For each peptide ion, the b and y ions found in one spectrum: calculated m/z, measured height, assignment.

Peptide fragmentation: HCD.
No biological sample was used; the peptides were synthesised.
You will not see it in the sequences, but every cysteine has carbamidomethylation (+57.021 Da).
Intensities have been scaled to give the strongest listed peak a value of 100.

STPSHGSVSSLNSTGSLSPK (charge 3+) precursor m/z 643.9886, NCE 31
147.113	41	y1
189.087	77	b2
244.166	100	y2
286.140	3	b3
331.198	36	y3
377.180	10	b8²⁺
388.711	4	y8²⁺
444.282	3	y4
464.212	4	b10²⁺
510.231	11	b5
520.754	3	b11²⁺
531.314	20	y5
577.775	11	b12²⁺
588.335	64	y6
654.284	9	b7
689.383	77	y7
753.353	19	b8
776.415	85	y8
779.397	3	y16²⁺
822.913	2	y17²⁺
840.385	9	b9
871.439	7	y18²⁺
890.458	97	y9
927.417	39	b10
1040.501	7	b11
1154.544	6	b12
1177.606	1	y12
1241.576	1	b13
1420.728	5	y15

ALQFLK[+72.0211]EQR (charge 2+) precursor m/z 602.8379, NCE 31
175.119	42	y1
185.128	45	b2
303.178	33	y2
313.187	35	b3
316.672	3	y4²⁺
373.214	17	y5²⁺
432.220	38	y3
446.748	2	y6²⁺
460.255	14	b4
510.777	5	y7²⁺
515.782	2	b8²⁺
567.319	1	y8²⁺
632.336	57	y4
745.420	55	y5
892.489	100	y6
1020.547	41	y7
1030.557	1	b8

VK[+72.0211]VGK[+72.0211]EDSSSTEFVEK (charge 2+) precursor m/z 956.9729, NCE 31
147.113	11	y1
276.155	19	y2
300.192	100	b2
399.260	49	b3
456.282	2	b4
522.292	4	y4
581.285	2	b10²⁺
651.335	10	y5
656.398	2	b5
729.336	2	y12²⁺
752.383	4	y6
900.467	5	b7
926.447	2	y8
1013.479	9	y9
1074.531	2	b9
1128.505	17	y10
1161.563	1	b10
1257.548	3	y11
1514.686	17	y13
1613.754	10	y14

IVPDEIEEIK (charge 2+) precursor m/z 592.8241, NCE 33
147.113	100	y1
213.160	17	b2
260.197	19	y2
486.748	26	y8²⁺
518.282	8	y4
631.366	9	y5
760.409	11	y6
875.436	25	y7
972.488	61	y8

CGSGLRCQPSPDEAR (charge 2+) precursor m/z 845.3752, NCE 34
175.119	69	y1
218.059	93	b2
305.091	23	b3
362.113	100	b4
375.199	14	y3
587.278	20	y5
919.387	6	b8
1328.638	29	y11
1385.659	60	y12

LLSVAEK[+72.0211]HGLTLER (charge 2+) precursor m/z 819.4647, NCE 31
175.119	80	y1
227.175	57	b2
304.162	11	y2
314.207	60	b3
413.233	75	y7²⁺
417.246	9	y3
484.313	19	b5
513.291	27	y8²⁺
577.812	6	y9²⁺
611.346	1	b11²⁺
613.330	45	y10²⁺
631.377	14	y5
662.865	22	y11²⁺
688.399	100	y6
706.381	67	y12²⁺
732.409	3	b13²⁺
762.923	34	y13²⁺
825.458	97	y7
950.531	9	b8
1007.552	6	b9
1025.574	43	y8
1120.636	6	b10
1154.616	61	y9
1221.684	1	b11
1225.654	73	y10
1324.722	16	y11
1411.754	39	y12
1463.810	4	b13
1524.838	2	y13

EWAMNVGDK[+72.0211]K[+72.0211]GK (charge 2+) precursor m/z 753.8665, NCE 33
147.113	17	y1
204.134	18	y2
316.129	23	b2
387.166	24	b3
404.250	33	y3
604.366	30	y4
719.393	13	y5
776.415	100	y6
875.483	31	y7
989.526	47	y8
1120.567	31	y9
1191.604	44	y10

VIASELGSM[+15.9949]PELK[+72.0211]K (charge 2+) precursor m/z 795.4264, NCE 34
147.113	58	y1
213.160	86	b2
284.197	29	b3
347.229	50	y2
371.229	7	b4
460.313	22	y3
500.271	19	b5
686.408	100	y5
920.476	20	y7
977.497	51	y8
1090.581	32	y9
1219.624	8	y10
1306.656	56	y11
1377.693	27	y12

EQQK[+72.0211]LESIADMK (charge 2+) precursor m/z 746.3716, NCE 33
147.113	100	y1
258.108	10	b2
278.153	30	y2
393.180	12	y3
464.217	18	y4
664.333	22	y6
793.376	22	y7
906.460	30	y8
1106.576	24	y9

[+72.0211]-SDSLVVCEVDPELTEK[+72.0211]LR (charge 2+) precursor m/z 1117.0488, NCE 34
175.119	9	y1
288.203	3	y2
488.319	7	y3
617.362	4	y4
718.409	8	y5
831.493	7	y6
960.536	1	y7
1057.589	100	y8
1172.616	30	y9
1176.509	12	b10
1271.684	12	y10
1400.727	9	y11

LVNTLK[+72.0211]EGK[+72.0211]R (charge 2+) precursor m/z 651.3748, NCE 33
175.119	31	y1
213.160	22	b2
327.203	7	b3
428.250	7	b4
432.257	30	y3
437.753	5	y6²⁺
561.299	35	y4
761.415	89	y5
874.499	43	y6
975.547	34	y7
1089.590	100	y8
1188.658	7	y9